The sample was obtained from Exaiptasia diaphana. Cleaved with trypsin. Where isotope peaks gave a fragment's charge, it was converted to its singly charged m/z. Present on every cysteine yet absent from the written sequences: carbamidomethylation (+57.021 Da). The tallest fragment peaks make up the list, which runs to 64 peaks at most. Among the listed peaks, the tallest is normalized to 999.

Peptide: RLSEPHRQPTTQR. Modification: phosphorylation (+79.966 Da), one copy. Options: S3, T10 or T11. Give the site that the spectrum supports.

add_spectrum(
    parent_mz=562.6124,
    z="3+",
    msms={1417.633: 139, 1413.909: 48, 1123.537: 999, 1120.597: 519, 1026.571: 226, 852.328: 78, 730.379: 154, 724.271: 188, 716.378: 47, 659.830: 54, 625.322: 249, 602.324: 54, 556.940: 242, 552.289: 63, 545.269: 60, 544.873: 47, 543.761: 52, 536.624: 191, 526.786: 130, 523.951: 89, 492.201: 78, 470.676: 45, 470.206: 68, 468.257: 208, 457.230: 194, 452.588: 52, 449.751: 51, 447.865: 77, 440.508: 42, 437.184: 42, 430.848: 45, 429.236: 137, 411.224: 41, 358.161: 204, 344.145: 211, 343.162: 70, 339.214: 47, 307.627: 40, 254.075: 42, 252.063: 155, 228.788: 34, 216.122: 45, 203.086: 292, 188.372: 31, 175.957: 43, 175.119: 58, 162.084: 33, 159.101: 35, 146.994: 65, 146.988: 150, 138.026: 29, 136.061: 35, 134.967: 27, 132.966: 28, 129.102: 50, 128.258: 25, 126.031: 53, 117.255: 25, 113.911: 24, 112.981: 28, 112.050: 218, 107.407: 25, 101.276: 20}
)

It is on S3, making the peptide RLS(+79.97)EPHRQPTTQR. y10 2+ at 625.322, y6 at 730.379 and y9 at 1120.597 can be explained by S3 but not by T10. y10 2+ at 625.322, y6 at 730.379 and y9 at 1120.597: consistent with S3, not with T11.

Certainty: 99%
Matched peaks: 175.119 y1 | 339.214 b3-H3PO4 | 437.184 b3 | 468.257 b4-H3PO4 | 470.206 b7-NH3 2+ | 552.289 y9-NH3 2+ | 556.940 p-NH3 3+ | 602.324 y5 | 625.322 y10 2+ | 659.830 y11-H3PO4 2+ | 716.378 y12-H3PO4 2+ | 730.379 y6 | 1120.597 y9